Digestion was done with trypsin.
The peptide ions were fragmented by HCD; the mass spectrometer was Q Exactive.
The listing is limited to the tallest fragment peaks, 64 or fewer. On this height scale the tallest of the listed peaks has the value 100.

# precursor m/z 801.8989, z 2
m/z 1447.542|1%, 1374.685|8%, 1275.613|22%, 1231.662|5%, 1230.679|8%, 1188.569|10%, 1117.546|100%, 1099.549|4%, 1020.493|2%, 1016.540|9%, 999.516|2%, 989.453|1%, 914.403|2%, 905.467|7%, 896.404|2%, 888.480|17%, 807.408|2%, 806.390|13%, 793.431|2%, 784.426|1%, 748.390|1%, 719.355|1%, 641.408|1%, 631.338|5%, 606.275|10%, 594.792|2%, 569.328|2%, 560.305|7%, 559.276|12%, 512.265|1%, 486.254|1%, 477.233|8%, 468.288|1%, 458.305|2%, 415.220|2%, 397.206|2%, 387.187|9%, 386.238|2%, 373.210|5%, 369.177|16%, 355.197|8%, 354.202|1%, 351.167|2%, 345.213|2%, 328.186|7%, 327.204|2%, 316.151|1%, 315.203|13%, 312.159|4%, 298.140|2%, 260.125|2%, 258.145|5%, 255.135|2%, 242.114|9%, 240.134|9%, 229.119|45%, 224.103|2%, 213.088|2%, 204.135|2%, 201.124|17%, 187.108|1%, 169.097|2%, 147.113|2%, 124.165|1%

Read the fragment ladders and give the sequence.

At charge 2+, a precursor m/z of 801.8989 gives a neutral mass of 1601.783 Da.

y series from the C-terminal end, starting value H2O + H+ (19.018):
y1 147.113: +128.095 = K
y2 204.135: +57.022 = G
y 477.233: +273.098 = possibly C(+57.02) + L/I, or S + W (order not shown)
y 606.275: +129.042 = E
y 719.355: +113.080 = L/I
y 806.390: +87.035 = S
y 905.467: +99.077 = V
y 1020.493: +115.026 = D
y 1117.546: +97.053 = P
y 1188.569: +71.023 = A
y 1275.613: +87.044 = S
y 1374.685: +99.072 = V
MH+ exceeds the last y ion by 228.11, corresponding to possibly D + L/I, or E + V, or M + P, or N + N (order not shown)

The b ladder begins at 1.007 (a proton) and is read from the N-terminus:
b2 229.119: +228.112 = possibly D + L/I, or E + V, or M + P (order not shown)
b3 328.186: +99.067 = V
b4 415.220: +87.034 = S
b5 486.254: +71.034 = A

Result: <228.112>VSAPDVSLE<273.098>GK, incomplete where a mass is shown. Leu and Ile weigh the same, so both are written L.

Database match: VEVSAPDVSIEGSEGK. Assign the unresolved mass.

Gap 228.112 -> VE (228.111)
Gap 273.098 -> GSE (273.096)
The whole peptide comes to 1601.778 Da, against 1601.783 measured.

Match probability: 0.99
Ion assignments: 1117.55 (y11), 229.12 (b2), 1275.61 (y13), 201.12 (a2), 806.39 (y8), 559.28 (y11²⁺), 1188.57 (y12), 606.28 (y6), 240.13 (internal VSA-H2O), 387.19 (internal EVSA), 1374.69 (y14), 355.20 (internal VSAP), 477.23 (y5), 328.19 (b3), 905.47 (y9), 258.15 (internal VSA), 312.16 (internal PDV), 594.79 (y12²⁺), 415.22 (b4), 1020.49 (y10), 169.10 (internal AP), 204.14 (y2), 397.21 (b4-H2O), 213.09 (internal PD), 147.11 (y1), 486.25 (b5), 719.36 (y7), 316.15 (y3-NH3), 187.11 (y2-NH3)
Further peaks fit a co-eluting peptide: ATSLLTQSGLASSAPAK [z=2] - 260.13 (b3), 315.20 (y3), 373.21 (b4), 386.24 (y4), 560.31 (y6), 631.34 (y7), 888.48 (y10), 1016.54 (y11), 1230.68 (y13)